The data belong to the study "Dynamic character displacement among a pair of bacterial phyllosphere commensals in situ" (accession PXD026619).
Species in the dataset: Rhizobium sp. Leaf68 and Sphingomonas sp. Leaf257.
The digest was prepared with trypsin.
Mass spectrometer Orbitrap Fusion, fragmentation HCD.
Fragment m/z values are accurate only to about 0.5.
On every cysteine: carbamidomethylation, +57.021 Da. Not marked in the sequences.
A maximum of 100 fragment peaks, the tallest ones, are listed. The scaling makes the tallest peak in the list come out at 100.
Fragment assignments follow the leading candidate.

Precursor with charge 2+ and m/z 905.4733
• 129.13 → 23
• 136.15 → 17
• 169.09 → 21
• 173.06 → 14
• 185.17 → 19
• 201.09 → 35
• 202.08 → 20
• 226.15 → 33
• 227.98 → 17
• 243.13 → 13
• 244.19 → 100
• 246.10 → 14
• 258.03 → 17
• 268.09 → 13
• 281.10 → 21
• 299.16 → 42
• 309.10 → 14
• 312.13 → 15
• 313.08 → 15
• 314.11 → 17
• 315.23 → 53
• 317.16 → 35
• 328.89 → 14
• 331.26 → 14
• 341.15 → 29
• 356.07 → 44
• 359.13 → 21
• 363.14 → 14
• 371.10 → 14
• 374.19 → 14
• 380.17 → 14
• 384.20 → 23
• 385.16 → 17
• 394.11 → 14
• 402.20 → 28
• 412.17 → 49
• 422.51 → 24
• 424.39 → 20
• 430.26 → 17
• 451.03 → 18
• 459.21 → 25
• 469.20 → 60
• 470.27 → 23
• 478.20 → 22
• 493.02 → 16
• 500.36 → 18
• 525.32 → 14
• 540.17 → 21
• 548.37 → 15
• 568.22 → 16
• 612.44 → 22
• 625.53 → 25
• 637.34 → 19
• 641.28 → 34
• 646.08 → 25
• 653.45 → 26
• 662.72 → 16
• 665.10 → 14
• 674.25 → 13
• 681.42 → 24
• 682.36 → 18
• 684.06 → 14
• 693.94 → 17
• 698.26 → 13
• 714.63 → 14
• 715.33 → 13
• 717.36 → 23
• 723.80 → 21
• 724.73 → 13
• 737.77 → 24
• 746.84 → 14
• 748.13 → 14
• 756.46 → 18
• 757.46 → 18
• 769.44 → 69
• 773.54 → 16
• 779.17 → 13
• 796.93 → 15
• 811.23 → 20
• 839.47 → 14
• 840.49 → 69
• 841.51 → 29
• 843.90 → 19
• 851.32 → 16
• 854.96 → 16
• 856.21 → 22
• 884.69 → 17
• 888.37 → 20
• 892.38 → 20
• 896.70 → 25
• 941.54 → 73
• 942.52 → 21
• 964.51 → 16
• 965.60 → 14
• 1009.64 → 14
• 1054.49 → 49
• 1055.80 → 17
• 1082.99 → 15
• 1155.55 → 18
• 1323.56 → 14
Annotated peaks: 244.19 -> y2 +PK; 315.23 -> y3 +A; 478.20 -> y4 +Y; 641.28 -> y5 +Y; 769.44 -> y7 +GA; 840.49 -> y8 +A; 941.54 -> y9 +T; 1054.49 -> y10 +L; 1155.55 -> y11 +T; 201.09 -> b2 +LS; 258.03 -> b3 +G; 359.13 -> b4 +T; 430.26 -> b5 +A; 756.46 -> b9; 129.13 -> y1-H2O; 226.15 -> y2-H2O; 341.15 -> b4-H2O; 412.17 -> b5-H2O; 469.20 -> b6-H2O; 637.34 -> b8-H2O; 173.06 -> a2; 331.26 -> a4; 402.20 -> a5; 459.21 -> a6; 896.70 -> precursor-H2O(2+); 136.15 -> immonium Y; 470.27 -> b6-H2O M+1; 841.51 -> y8 M+1; 942.52 -> y9 M+1
Interpretation: LSGTAGPATLTAGAYYAPK
Confidence: high
Modified residues: none
Theoretical neutral mass: 1808.9309 Da
Error: +0.7 ppm
Matched intensity: 44%
Bond coverage: 13 of 18
Precursor neutral mass: 1808.932 Da